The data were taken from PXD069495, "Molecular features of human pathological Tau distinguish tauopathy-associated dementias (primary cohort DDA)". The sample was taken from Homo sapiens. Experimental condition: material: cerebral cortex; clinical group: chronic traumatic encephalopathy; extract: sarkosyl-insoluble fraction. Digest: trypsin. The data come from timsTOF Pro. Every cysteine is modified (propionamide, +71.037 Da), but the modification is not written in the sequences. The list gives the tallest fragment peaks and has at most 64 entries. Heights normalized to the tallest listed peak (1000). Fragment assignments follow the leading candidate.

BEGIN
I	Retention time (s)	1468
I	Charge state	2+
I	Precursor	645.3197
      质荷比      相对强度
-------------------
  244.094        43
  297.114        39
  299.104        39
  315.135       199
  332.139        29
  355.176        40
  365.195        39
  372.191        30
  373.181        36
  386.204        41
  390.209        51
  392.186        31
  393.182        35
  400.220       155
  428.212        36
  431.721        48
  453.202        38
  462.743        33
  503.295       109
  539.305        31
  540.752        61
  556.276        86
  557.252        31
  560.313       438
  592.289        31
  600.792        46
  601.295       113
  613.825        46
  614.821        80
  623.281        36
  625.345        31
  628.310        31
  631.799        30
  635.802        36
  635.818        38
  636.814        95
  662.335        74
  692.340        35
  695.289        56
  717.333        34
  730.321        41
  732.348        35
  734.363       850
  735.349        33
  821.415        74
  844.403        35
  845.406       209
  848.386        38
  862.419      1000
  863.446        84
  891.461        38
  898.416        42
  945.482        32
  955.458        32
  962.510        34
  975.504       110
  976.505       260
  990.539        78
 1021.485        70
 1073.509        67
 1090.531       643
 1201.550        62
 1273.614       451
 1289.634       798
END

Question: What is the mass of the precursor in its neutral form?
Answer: The value is 1288.625 Da, the product of (m/z − 1.00728) and 2.

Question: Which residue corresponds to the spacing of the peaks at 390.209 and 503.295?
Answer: Observed 113.086, residue mass 113.084, matched to leucine or isoleucine (L/I).

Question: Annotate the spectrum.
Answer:
y7 862.419
y6 734.363
parent 1289.634
y9 1090.531
y5 560.313
y7-NH3 845.406
b3 315.135
a4 400.220
y10-NH3++ 601.295
y8 975.504
y4 503.295
parent-NH3++ 636.814
b5 556.276
y9-NH3 1073.509
y10-NH3 1201.550
y3 390.209
y7++ 431.721
y10-H2O++ 600.792
QD internal 244.094
GLQS internal 386.204
b6 730.321
b3-H2O 297.114
y3-NH3 373.181
b4 428.212
y7-H2O 844.403
y6-NH3 717.333

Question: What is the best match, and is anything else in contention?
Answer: AQDIQCGLQSR
Estimated probability: 99%
Next best: nothing close

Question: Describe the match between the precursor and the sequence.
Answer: Error in ppm: +4.2 (calculated m/z 645.3170).